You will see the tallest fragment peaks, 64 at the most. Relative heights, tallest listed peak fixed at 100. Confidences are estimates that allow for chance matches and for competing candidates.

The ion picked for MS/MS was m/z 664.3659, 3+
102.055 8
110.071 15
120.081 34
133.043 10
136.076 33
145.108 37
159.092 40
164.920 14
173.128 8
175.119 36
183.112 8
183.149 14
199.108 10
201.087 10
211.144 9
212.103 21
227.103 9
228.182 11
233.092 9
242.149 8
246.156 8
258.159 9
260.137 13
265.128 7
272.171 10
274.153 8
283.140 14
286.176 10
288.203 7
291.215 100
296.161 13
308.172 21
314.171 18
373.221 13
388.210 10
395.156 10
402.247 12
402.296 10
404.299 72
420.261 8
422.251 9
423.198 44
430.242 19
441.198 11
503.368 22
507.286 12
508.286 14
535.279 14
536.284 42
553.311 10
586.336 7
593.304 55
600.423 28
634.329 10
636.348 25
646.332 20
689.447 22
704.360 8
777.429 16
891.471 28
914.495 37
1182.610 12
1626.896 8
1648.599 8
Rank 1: [iTRAQ4plex]-DLYQLNPNAEWVIK[iTRAQ4plex]
Assignment confidence: 99%
PTMs: an iTRAQ 4-plex tag on the N-terminus and an iTRAQ 4-plex tag on K14 | Calculated mass: 1990.0767 Da | Error: -0.4 ppm | Organism: Mus musculus
Peak labels: 102.055 (imm(E)) | 136.076 (imm(Y)) | 145.108 (tag ion) | 159.092 (imm(W)) | 260.137 (b1+) | 283.140 (int PNA) | 291.215 (y1+) | 373.221 (b2+) | 404.299 (y2+) | 503.368 (y3+) | 508.286 (a3+) | 536.284 (b3+) | 646.332 (b4-H2O+) | 689.447 (y4+) | 777.429 (b5+) | 891.471 (b6+)

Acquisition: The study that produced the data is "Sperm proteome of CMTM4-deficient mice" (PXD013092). The sample material stems from Mus musculus. The sample: material: sperm; itraq mix: Cmtm4 knockout and wild type. Proteins were cut into peptides with trypsin. The mass spectrometer was Q Exactive.